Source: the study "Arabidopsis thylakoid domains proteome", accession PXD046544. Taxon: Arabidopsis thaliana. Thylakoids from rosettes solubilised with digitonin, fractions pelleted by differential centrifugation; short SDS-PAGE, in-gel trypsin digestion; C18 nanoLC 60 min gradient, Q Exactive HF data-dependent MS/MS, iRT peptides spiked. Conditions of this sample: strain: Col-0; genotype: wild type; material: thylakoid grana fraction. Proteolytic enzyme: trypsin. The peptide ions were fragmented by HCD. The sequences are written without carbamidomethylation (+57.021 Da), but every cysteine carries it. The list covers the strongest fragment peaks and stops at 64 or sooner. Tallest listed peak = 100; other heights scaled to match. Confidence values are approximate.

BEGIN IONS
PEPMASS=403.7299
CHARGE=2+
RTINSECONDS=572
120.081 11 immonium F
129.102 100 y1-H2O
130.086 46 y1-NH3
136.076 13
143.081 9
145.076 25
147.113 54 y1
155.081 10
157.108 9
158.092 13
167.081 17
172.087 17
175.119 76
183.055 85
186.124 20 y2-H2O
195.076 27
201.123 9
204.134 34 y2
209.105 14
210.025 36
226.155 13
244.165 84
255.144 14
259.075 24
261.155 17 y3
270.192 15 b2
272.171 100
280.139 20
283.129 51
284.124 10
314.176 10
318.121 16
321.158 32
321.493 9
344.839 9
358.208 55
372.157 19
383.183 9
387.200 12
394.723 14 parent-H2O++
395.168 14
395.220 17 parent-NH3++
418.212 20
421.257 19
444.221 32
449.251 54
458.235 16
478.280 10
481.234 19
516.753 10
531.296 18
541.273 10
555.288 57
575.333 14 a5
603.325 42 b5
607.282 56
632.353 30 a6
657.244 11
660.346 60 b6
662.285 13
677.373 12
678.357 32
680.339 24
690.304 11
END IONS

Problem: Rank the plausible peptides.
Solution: RLEFGGK - 85%

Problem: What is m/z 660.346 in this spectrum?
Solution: m/z 660.346 is due to b6, that is, the first 6 residues (RLEFGG), charge 1+.

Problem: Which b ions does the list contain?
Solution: b2, b5 and b6.

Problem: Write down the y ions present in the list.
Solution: y1, y2 and y3.